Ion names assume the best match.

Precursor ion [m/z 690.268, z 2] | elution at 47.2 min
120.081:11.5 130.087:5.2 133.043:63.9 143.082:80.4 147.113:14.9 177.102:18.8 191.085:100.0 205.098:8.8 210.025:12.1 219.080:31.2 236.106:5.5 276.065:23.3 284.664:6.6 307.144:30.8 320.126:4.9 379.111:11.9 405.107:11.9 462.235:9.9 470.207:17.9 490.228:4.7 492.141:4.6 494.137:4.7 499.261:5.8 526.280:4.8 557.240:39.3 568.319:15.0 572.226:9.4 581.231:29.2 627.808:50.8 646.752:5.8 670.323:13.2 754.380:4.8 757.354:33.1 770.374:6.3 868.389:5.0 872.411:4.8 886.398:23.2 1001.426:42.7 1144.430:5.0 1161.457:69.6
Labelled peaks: 130.087 -> y1-17, 133.043 -> imm(C(cam)), 147.113 -> y1, 191.085 -> a2, 219.080 -> b2, 276.065 -> C[Carbamidomethyl]D internal, 307.144 -> y2, 379.111 -> b3, 405.107 -> C[Carbamidomethyl]DE internal, 470.207 -> y3, 492.141 -> C[Carbamidomethyl]DES internal, 494.137 -> b4, 557.240 -> y4, 572.226 -> y9-18^2, 581.231 -> y9^2, 646.752 -> y10^2, 670.323 -> y5, 757.354 -> y6, 868.389 -> y7-18, 886.398 -> y7, 1001.426 -> y8, 1144.430 -> y9-17, 1161.457 -> y9
Match: SMC[Carbamidomethyl]DESLSYC[Carbamidomethyl]K
Estimated probability: 0.99
Next best: -
Elemental formula: C54H86N14O22S3 | Intensity explained: 70% | Cleavages seen: 10 of 10 | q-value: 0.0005 | Neutral mass: 1378.521 Da

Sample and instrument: Species listed for the study: Caenorhabditis briggsae and Pristionchus pacificus. The study tests whether the nematode GTSF-1 binds the RNA-dependent RNA polymerase RRF-3, rather than PIWI, across nematode species, and maps the binding domain. Immunoprecipitation with mass spectrometry of GTSF-1 from gravid adult lysates of C. briggsae and P. pacificus was compared with rabbit IgG control pull-downs or gtsf-1 deletion animals, with 4 biological replicates. Digest: trypsin. For these measurements the instrument was Q Exactive Plus and fragmentation was done by HCD.